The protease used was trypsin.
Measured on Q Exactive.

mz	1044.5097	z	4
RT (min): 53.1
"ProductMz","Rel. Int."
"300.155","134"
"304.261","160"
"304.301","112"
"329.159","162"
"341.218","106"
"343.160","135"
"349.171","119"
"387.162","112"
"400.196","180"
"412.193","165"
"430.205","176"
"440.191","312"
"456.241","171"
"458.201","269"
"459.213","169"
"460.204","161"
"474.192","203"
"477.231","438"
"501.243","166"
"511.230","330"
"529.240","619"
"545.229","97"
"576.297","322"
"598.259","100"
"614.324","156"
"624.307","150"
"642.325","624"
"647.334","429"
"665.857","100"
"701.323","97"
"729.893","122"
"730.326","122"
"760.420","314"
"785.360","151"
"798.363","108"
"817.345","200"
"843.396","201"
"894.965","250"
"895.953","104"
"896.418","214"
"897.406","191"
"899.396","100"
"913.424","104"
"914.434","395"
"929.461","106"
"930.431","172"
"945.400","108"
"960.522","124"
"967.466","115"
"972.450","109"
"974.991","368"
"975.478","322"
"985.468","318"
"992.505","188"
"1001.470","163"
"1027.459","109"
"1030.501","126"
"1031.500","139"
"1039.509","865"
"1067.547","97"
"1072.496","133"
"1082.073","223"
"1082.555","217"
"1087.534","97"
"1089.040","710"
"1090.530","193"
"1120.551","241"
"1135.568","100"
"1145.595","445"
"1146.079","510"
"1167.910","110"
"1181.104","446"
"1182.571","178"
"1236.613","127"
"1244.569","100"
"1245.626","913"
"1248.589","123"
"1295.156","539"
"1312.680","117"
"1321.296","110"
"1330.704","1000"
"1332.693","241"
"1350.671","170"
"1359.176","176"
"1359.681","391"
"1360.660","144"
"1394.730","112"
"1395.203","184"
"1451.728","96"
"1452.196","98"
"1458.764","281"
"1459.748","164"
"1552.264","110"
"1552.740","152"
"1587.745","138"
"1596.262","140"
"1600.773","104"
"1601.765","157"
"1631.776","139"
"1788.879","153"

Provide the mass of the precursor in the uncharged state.
Subtract 1.00728 from the m/z and multiply the result by 4: 4174.010 Da.

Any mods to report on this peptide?
Modified: yes (carbamidomethylation on C24, carbamidomethylation on C26 and carbamidomethylation on C31).

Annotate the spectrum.
y3 at 349.17 | y4 at 477.23 | y5 at 576.30 | y6 at 647.33 | y7 at 760.42 | y9 at 960.52 | y10 at 1120.55 | y12 at 1330.70 | y12 2+ at 665.86 | y13 2+ at 729.89 | y16 2+ at 894.97 | y17 2+ at 974.99 | y18 2+ at 1039.51 | y19 2+ at 1089.04 | y20 2+ at 1145.60 | y21 2+ at 1181.10 | y22 2+ at 1245.63 | y23 2+ at 1295.16 | y24 2+ at 1359.18 | y25 2+ at 1394.73 | y26 2+ at 1451.73 | y29 2+ at 1552.26 | b4 at 458.20 | b5 at 529.24 | b6 at 642.33 | b8 at 843.40 | b9 at 914.43 | b10 at 985.47 | b11 at 1072.50 | y4-H2O at 459.21 | y4-NH3 at 460.20 | y12-H2O at 1312.68 | y18-H2O 2+ at 1030.50 | y22-H2O 2+ at 1236.61 | y24-NH3 2+ at 1350.67 | b4-H2O at 440.19 | b5-H2O at 511.23 | b6-H2O at 624.31 | b9-H2O at 896.42 | b9-NH3 at 897.41 | b10-H2O at 967.47 | a4 at 430.21 | a5 at 501.24 | VEA internal at 300.16 | AAW internal at 329.16 | VQD internal at 343.16 | AAWA internal at 400.20 | y24 2+ isotope at 1359.68

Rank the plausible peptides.
EAAWAISNAASGGSNAQVEALVEC[Carbamidomethyl]GC[Carbamidomethyl]IKPLC[Carbamidomethyl]SLLAVQDSK (secure)

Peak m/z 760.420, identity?
The peak at m/z 760.420 belongs to y7, i.e. the last 7 residues (LAVQDSK), charge 1+.

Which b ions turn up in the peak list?
b4, b5, b6, b8, b9, b10 and b11.

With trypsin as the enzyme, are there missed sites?
The peptide contains none.

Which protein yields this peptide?
Importin subunit alpha (TGGT1_252290, A0A125YIC7), residues 400 to 439.